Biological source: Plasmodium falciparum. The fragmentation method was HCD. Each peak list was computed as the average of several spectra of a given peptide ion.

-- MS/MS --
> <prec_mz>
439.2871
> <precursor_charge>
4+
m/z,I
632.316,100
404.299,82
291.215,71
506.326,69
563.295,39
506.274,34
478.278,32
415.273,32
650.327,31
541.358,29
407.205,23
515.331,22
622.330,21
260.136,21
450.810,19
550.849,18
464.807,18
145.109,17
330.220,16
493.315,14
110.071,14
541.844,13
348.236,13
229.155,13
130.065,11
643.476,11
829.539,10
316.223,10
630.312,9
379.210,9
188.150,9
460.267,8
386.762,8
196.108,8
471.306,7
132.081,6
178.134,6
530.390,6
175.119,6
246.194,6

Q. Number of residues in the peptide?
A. 12 residues in total.

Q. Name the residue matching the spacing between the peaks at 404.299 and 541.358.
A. The interval measures 137.059 and matches histidine (H), residue mass 137.059.

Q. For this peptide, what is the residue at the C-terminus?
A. It is lysine (K).

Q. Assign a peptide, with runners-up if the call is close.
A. {"(itraq4)-LK(itraq4)ELGVTAIHIK(itraq4)": 0.99}

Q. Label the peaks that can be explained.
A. 110.071 H immonium; 145.109 intact tag; 291.215 y1+; 330.220 b3++; 386.762 b4++; 404.299 y2+; 415.273 b5++; 464.807 b6++; 506.326 b7-H2O++; 515.331 b7++; 530.390 b2+; 541.358 y3+; 541.844 b8-H2O++; 550.849 b8++; 829.539 b5+

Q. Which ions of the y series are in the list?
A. y1, y2 and y3.

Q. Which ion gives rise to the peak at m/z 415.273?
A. m/z 415.273 is b5++: the first 5 residues (LKELG), charge 2+.